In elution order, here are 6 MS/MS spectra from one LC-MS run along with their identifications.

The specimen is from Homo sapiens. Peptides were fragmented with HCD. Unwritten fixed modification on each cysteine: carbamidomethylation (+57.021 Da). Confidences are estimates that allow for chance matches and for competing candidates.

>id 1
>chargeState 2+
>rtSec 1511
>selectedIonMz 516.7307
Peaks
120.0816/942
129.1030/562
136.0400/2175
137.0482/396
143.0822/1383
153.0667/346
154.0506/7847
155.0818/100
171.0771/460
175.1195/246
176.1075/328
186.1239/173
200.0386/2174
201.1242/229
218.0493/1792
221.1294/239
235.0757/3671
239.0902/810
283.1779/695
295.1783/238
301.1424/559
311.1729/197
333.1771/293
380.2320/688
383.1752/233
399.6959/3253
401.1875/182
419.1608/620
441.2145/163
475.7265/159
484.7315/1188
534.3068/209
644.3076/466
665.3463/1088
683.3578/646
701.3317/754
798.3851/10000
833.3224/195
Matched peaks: y8 798.3851, b2 235.0757, y8++ 399.6959, parent-CH4SO++ 484.7315, y7 701.3317, internal PGK 283.1779, internal PGKP 380.2320, y4 419.1608, y6 644.3076, b2-CH4SO 171.0771, internal PPGM 383.1752, internal PGKPPG 534.3068, internal GK 186.1239, internal PG 155.0818
Sequence: SM(ox)PGKPPGMD
How sure: good
Mass error: +5.1 ppm | Order not shown by the fragments: S1-M2, K5-P6, P7-D10

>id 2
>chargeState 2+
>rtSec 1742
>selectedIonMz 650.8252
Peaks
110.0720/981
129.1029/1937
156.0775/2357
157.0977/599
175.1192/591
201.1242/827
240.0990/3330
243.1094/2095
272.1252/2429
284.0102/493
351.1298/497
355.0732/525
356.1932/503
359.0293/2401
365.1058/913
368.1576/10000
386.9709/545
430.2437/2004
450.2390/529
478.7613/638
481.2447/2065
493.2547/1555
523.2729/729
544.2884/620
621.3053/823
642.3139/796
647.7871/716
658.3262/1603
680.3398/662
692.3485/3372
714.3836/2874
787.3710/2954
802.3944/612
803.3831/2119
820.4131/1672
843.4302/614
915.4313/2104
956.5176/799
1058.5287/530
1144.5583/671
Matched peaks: b3 368.1576, y6 692.3485, b2 240.0990, y1 156.0775, y7-NH3 803.3831, y2 243.1094, b4 481.2447, y7 820.4131, y4 493.2547, immonium H 110.0720, internal LS 201.1242, y5 621.3053, parent-NH3++ 642.3139, b6 680.3398, y7-H2O 802.3944, b9 1058.5287, y3 356.1932, b3-NH3 351.1298
Sequence: (pyro)-QQQLQAQHLSH
How sure: firm
Mass error: +3.0 ppm | Order not shown by the fragments: Q1-Q2

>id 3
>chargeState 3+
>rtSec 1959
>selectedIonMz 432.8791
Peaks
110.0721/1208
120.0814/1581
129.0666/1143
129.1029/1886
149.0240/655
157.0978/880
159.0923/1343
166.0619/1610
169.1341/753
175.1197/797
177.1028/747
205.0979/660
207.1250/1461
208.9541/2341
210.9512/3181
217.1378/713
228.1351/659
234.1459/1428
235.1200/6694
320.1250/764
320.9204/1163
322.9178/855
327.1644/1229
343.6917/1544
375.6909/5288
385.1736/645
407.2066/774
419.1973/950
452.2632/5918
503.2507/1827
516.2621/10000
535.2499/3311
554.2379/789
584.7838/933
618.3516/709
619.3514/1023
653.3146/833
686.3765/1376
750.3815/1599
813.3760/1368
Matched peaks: y4 516.2621, y4-CH4SO 452.2632, y6++ 375.6909, y9++ 535.2499, y9-CH4SO++ 503.2507, y6 750.3815, immonium F 120.0814, y6-CH4SO++ 343.6917, y6-CH4SO 686.3765, y5++ 327.1644, immonium H 110.0721, b2 129.0666, internal VGFD 419.1973, y10++ 584.7838, y1 175.1197, internal GFD 320.1250, b3 228.1351
Sequence: GAVGFDPHPPM(ox)R
How sure: firm
Mass error: +5.7 ppm | Order not shown by the fragments: G1-A2, G4-D6, P9-M11

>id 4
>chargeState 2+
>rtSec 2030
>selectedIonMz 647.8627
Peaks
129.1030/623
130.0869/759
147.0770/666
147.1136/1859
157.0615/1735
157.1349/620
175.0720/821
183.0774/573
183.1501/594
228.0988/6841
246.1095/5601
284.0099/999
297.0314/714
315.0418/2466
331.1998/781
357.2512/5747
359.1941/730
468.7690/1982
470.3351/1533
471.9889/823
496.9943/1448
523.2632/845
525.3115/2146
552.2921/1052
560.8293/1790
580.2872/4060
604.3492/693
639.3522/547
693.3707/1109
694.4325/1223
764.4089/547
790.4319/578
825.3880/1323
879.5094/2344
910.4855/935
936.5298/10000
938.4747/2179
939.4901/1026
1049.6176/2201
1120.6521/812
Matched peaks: y9 936.5298, b3-H2O 228.0988, y3 357.2512, b3 246.1095, y8 879.5094, y10 1049.6176, b10 938.4747, y10++ 525.3115, y9++ 468.7690, y1 147.1136, y11++ 560.8293, b2-H2O 157.0615, y4 470.3351, b9 825.3880, y6 694.4325, b2 175.0720, y11 1120.6521, a4 331.1998, y1-NH3 130.0869, b4 359.1941, y12++ 604.3492, a2 147.0770, y1-H2O 129.1030, parent-NH3++ 639.3522
Sequence: SSALGGQSHLPIK
How sure: firm
Mass error: +5.2 ppm | Order not shown by the fragments: G6-Q7, S8-H9, P11-I12

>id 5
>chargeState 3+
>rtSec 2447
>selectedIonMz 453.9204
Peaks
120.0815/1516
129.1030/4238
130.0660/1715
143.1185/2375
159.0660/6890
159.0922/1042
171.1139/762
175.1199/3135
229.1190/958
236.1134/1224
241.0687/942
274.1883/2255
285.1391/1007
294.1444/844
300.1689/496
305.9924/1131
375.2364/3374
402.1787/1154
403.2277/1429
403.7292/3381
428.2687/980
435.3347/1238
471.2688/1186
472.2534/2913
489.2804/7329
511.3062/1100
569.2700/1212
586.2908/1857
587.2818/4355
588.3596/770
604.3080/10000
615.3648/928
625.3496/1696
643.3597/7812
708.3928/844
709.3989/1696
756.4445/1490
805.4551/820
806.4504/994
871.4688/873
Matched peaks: y5 604.3080, b6 643.3597, y4 489.2804, y5-NH3 587.2818, y3 375.2364, y1 175.1199, y4-NH3 472.2534, internal GL-CO 143.1185, y2 274.1883, b6-H2O 625.3496, b7 756.4445, y4-H2O 471.2688, internal WTGG 402.1787, b4-H2O 511.3062, immonium W 159.0922, b3 428.2687, internal LD 229.1190, a6 615.3648, b8 871.4688, y5-NH3++ 294.1444, internal GL 171.1139
Sequence: KLWTGGLDNTVR
How sure: firm
Mass error: +6.4 ppm | Order not shown by the fragments: K1-W3, T4-G6

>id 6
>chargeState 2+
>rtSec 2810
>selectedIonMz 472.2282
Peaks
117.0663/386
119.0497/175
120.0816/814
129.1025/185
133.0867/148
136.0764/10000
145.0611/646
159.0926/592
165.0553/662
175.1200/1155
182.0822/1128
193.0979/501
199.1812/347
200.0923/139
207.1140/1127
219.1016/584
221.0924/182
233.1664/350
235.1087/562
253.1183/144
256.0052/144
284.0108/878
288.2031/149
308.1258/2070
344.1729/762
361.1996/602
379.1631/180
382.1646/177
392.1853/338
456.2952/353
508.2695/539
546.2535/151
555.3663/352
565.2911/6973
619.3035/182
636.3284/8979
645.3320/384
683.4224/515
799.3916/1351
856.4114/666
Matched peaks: immonium Y 136.0764, y5 636.3284, y4 565.2911, b3 308.1258, y6 799.3916, y1 175.1200, internal YA-CO 207.1140, immonium F 120.0816, y2-NH3 344.1729, y7 856.4114, b2 145.0611, y2 361.1996, immonium W 159.0926, internal YA 235.1087, y3 508.2695, internal GY-CO 193.0979, a2 117.0663, internal GY 221.0924, y5-NH3 619.3035, b4 379.1631
Sequence: SGYAGFWR
How sure: firm
Mass error: +7.5 ppm | Order not shown by the fragments: none